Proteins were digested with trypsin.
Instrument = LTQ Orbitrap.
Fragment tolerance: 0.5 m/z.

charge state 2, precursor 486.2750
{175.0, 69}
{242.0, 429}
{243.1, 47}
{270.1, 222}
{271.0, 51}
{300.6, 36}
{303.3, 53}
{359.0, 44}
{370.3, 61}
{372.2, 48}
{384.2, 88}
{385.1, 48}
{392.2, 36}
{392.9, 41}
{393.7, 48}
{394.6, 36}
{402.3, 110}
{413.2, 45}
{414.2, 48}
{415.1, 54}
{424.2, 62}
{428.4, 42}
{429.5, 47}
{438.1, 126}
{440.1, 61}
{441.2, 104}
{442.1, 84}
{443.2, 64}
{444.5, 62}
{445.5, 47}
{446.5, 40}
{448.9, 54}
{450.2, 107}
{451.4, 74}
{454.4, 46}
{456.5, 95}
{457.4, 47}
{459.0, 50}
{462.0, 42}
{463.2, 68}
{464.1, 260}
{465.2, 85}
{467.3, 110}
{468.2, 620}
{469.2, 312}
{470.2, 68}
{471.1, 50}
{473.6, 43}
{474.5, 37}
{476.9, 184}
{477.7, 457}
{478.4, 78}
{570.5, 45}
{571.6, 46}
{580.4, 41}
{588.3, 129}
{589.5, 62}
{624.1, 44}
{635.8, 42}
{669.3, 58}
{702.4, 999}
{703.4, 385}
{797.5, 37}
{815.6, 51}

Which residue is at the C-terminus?
Residue: arginine (R).

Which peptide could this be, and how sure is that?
{"(+57.02)-VINWVQR": "very likely"}

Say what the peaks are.
- 242.0: a2
- 270.1: b2
- 303.3: y2
- 384.2: b3
- 402.3: y3
- 477.7: precursor-H2O²⁺
- 588.3: y4
- 589.5: y4 isotope
- 669.3: b5
- 702.4: y5
- 703.4: y5 isotope